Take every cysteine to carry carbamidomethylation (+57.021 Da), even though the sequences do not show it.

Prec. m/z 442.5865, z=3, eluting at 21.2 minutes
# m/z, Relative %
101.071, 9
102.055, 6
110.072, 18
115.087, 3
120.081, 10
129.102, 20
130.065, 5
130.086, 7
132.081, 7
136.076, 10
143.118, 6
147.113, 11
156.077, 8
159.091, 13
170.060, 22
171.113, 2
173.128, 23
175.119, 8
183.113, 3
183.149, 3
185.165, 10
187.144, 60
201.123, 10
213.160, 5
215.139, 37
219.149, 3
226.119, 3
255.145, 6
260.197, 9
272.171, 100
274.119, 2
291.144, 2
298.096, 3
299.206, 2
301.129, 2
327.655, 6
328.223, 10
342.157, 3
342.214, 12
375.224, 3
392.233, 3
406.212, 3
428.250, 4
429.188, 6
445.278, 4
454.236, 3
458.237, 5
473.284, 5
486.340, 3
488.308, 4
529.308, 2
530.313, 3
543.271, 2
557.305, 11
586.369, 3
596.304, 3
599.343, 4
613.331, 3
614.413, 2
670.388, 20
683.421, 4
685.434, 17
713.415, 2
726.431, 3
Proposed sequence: KGIEQGPQIDLK
Posterior probability: 0.90
Modifications: none
Chemical formula: C58H100N16O19
Calculated mass: 1324.7351 Da
Error: +2.0 ppm
Share of listed intensity explained: 14%
Bond coverage: 7 of 11
Neutral mass: 1324.738 Da
Peak labels:
| m/z | ion |
|---|---|
| 101.071 | imm. Q |
| 102.055 | imm. E |
| 129.102 | y1-H2O |
| 130.086 | y1-NH3 |
| 147.113 | y1 |
| 260.197 | y2 |
| 299.206 | b3 |
| 375.224 | y3 |
| 428.250 | b4 |
| 488.308 | y4 |
| 596.304 | b6-NH3 |
| 599.343 | y5-NH3 |
| 613.331 | b6 |
| 713.415 | y6 |

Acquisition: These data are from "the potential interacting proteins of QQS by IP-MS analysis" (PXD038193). organism=Arabidopsis thaliana. Recorded for this sample: material: anthers; time: flower stage 12-15; genotype: wild type; extract: anti-FLAG immunoprecipitation. The protease here was trypsin. For these measurements the instrument was LTQ and fragmentation was done by HCD.